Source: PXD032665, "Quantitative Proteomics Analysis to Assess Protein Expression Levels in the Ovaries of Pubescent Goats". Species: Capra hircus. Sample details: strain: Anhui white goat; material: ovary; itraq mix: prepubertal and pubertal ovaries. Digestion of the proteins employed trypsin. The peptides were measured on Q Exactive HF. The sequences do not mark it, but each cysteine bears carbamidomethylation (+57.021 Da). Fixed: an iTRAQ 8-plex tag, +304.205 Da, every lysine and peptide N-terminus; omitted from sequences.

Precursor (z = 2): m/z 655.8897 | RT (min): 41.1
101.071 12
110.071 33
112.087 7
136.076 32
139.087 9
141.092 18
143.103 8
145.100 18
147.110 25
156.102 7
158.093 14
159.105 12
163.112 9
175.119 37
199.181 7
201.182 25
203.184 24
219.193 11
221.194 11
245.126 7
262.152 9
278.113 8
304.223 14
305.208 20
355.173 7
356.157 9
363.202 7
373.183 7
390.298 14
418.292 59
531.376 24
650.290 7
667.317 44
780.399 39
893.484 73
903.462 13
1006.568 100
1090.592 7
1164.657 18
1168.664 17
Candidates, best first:
- ILLGGYQSR (99%)
Explained intensity: 48%; Neutral mass: 1309.765 Da; Order not fixed by the main ion series: G4-Q7
Peak labels: 101.07 is immonium Q, 112.09 is immonium R-17, 136.08 is immonium Y, 158.09 is y1-17, 175.12 is y1, 245.13 is y2-17, 262.15 is y2, 278.11 is internal-GGY, 373.18 is y3-17, 390.30 is a1, 418.29 is b1, 531.38 is b2, 650.29 is y6-17, 667.32 is y6, 780.40 is y7, 893.48 is y8